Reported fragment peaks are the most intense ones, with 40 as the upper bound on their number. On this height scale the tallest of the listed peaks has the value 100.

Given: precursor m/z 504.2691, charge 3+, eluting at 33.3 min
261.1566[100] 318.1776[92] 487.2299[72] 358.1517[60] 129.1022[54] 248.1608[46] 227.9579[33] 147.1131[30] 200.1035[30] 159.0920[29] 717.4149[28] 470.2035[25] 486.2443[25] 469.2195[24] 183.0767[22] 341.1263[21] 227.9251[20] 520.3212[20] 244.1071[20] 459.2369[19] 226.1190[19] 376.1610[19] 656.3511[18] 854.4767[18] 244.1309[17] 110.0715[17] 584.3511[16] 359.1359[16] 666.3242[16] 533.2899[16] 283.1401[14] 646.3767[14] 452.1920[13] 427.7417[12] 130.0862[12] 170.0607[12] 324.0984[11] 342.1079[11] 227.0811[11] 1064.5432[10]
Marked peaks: 147.1131 y1, 248.1608 y2, 533.2899 y5, 646.3767 y6, 717.4149 y7, 854.4767 y8, 427.7417 y8++, 656.3511 y13++, 200.1035 b2, 129.1022 y1-H2O, 130.0862 y1-NH3, 183.0767 b2-NH3, 110.0715 immonium H
Top candidate: AQSGLEAHALGLDTK
ID confidence: high, 99%
Calculated monoisotopic mass: 1509.7787 Da
Precursor error: +4.5 ppm
Explained intensity: 30%
Cleavages seen: 7 of 14
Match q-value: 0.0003
Protein match: Terpene cyclase/mutase family member (Lss, A0AAX6SRQ3)
Residues: 70-84
Neutral mass: 1509.785 Da
Residues whose order the peaks leave open: A1-Q2, S3-A7, G11-D13

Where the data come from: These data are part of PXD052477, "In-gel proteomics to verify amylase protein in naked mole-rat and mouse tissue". Species in the dataset: Mus musculus and Heterocephalus glaber. Sample details: extract: in-gel tryptic digest. Cleaved with trypsin. Spectra from Orbitrap Exploris 480, fragmentation method HCD.